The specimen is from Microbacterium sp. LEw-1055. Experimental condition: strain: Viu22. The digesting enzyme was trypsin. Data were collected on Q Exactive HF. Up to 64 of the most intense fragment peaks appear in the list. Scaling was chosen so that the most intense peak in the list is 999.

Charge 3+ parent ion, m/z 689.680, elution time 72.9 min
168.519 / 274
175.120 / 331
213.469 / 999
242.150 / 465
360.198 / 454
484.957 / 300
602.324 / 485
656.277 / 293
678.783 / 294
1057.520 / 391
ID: LQFGGHQELPSGDVLEAGGR (fairly confident)
Molecular formula: C89H139N27O30 | Intensity explained: 50% | Bonds covered: 5 of 19 | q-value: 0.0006 | Neutral mass: 2066.018 Da | Residues whose order the peaks leave open: L1-Q2, F3-L9, P10-V14, L15-E16, A17-G19
Fragment annotation: {"y(1)": 175.120, "y(4)": 360.198, "y(6)": 602.324, "y(11)": 1057.520, "b(2)": 242.150}